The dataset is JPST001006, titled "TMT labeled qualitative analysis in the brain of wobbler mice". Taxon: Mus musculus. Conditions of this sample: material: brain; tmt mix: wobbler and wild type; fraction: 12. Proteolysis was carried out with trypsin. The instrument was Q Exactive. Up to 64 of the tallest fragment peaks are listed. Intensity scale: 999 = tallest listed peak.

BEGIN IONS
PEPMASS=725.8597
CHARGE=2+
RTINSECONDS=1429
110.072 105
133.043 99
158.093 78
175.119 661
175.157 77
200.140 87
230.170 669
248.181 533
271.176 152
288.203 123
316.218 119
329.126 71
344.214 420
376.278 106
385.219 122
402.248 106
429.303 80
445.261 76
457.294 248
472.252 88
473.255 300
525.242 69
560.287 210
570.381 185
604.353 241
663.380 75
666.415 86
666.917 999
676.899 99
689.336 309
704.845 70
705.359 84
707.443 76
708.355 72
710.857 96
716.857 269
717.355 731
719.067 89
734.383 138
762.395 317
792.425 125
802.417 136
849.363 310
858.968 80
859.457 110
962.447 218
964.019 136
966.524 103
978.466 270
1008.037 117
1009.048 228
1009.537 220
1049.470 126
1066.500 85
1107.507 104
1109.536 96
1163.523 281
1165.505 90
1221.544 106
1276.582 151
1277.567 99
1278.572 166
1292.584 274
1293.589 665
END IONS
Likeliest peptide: [TMT6plex]-NESEC[Carbamidomethyl]LSNIR
Est. probability: 0.99
Other possibilities: nothing close
Modifications: a TMT 6/10/11-plex tag on the N-terminus and carbamidomethylation on C5
Calculated mass: 1449.7085 Da
Peak identities:
717.355  precursor-NH3(2+)
230.170  intact tag
175.119  y1
344.214  b1
762.395  y6
849.363  b5
689.336  b4
473.255  b2
1163.523  b8
978.466  y8
716.857  precursor-H2O(2+)
962.447  b6
560.287  b3
271.176  y2-NH3
1049.470  b7
288.203  y2
385.219  y3-NH3
316.218  a1
402.248  y3
1107.507  y9
133.043  immonium C(cam)
472.252  y4-NH3
158.093  y1-NH3
445.261  a2